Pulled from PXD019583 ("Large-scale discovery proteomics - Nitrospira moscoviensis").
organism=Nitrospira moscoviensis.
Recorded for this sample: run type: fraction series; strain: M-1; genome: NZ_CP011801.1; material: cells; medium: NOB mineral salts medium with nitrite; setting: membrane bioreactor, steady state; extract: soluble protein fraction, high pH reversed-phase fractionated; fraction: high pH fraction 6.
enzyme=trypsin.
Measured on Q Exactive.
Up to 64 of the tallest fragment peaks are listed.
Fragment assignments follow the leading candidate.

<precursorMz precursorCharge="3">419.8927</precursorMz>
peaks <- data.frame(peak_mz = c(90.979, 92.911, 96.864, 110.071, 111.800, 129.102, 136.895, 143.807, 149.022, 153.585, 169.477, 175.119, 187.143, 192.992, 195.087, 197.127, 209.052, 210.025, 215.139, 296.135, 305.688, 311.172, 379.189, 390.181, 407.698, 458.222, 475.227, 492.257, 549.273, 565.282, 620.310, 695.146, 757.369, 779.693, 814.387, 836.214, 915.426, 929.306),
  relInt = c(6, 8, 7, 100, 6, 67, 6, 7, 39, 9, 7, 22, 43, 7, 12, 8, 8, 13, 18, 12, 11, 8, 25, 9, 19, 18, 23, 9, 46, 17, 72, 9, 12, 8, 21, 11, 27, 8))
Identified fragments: 110.071 -> imm. H; 620.310 -> y5; 549.273 -> y4; 187.143 -> int. TL-28; 915.426 -> y8; 379.189 -> y6^2; 475.227 -> y3-17; 175.119 -> y1; 814.387 -> y7; 407.698 -> y7^2; 458.222 -> y8^2; 215.139 -> int. TL; 565.282 -> y10^2; 195.087 -> int. GH; 296.135 -> int. TGH; 757.369 -> y6; 492.257 -> y3; 311.172 -> b6-17^2; 197.127 -> int. TL-18
Candidate sequences:
1. KTLTGHAGW[+31.9898]VR [0.85]
2. something else [0.15]
Monoisotopic mass: 1256.6626 Da
Error: -5.0 ppm
From protein: Uncharacterized protein (NITMOv2_3628, A0A0K2GGD6)
Organism: Nitrospira moscoviensis
Residues whose order the peaks leave open: T2-L3, W9-V10